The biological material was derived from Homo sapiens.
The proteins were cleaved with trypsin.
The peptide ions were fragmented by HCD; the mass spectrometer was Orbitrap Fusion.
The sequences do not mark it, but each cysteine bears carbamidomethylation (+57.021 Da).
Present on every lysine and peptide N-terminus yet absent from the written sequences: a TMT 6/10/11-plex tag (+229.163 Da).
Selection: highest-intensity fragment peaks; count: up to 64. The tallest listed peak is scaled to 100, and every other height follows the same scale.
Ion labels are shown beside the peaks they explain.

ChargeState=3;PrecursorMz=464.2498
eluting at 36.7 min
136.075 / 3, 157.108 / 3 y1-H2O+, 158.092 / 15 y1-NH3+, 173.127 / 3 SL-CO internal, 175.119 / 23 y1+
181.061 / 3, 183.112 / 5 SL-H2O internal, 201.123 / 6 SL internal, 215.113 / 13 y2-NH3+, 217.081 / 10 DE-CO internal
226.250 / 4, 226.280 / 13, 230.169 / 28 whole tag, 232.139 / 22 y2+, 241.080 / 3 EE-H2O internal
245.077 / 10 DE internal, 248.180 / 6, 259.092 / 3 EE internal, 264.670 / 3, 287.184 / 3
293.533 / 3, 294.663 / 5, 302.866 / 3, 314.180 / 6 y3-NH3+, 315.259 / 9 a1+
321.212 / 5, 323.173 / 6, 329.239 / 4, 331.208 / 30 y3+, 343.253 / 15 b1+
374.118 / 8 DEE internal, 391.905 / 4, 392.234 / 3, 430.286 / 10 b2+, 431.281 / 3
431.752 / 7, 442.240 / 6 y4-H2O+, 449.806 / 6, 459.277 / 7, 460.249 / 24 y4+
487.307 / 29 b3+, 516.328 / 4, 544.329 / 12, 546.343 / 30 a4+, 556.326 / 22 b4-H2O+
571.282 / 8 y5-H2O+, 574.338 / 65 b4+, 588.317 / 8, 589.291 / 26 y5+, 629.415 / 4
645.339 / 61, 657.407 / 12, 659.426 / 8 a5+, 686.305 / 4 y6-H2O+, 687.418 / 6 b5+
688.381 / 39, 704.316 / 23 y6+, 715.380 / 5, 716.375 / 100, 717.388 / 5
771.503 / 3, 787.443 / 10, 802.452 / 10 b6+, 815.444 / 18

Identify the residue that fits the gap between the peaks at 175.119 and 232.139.
Gap 57.020: glycine (G), residue mass 57.021.

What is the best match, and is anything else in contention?
LSGSLDEEVGR - 99%

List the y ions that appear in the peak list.
y1, y2, y3, y4, y5 and y6.